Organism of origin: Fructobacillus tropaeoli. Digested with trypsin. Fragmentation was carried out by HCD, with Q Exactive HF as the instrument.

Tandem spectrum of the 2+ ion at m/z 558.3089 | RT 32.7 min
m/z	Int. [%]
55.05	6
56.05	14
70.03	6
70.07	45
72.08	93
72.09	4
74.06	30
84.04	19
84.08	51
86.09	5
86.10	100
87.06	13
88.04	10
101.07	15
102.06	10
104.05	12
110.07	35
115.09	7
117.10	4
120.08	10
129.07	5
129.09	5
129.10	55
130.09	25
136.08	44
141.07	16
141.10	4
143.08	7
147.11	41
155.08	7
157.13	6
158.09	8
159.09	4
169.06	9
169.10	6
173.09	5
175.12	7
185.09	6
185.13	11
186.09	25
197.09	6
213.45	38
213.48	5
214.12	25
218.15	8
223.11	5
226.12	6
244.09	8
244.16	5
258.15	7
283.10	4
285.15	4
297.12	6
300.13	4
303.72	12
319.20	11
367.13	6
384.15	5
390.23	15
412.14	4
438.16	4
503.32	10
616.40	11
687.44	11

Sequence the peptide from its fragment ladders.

The precursor ion at m/z 558.3089 carries charge 2+, so its neutral mass is 1114.603 Da.

y series, C-terminal residue first, counted from water plus a proton (19.018):
y1 147.11: +128.09 = K
y2 218.15: +71.04 = A
y3 319.20: +101.05 = T
y4 390.23: +71.03 = A
y5 503.32: +113.09 = L/I
y6 616.40: +113.08 = L/I
y7 687.44: +71.04 = A
Final y -> MH+: 428.17 = an unread stretch

b series read N-terminus first; origin at a proton (1.007):
b2 186.09: +185.08 = maybe A + N, or G + Q; order not shown
b3 300.13: +114.04 = N

From b 300.13, y 687.44 and the neutral mass: 129.05 = E

What the steps support is {185.08}NEALLATAK; they leave the rest open. Leu and Ile weigh the same, so both are written L.

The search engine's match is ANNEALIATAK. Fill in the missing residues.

185.08 = AN (calculated 185.080)
Calculated mass 1114.598 Da; observed 1114.603 Da.

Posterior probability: 0.99
Interpreted peaks: 74.06 immonium T | 84.04 immonium E-H2O | 84.08 immonium K-NH3 | 86.10 immonium L/I | 87.06 immonium N | 102.06 immonium E | 129.10 y(1)-H2O | 130.09 y(1)-NH3 | 147.11 y(1) | 158.09 a(2) | 169.06 b(2)-NH3 | 186.09 b(2) | 218.15 y(2) | 283.10 b(3)-NH3 | 300.13 b(3) | 319.20 y(3) | 390.23 y(4) | 412.14 b(4)-NH3 | 503.32 y(5) | 616.40 y(6) | 687.44 y(7)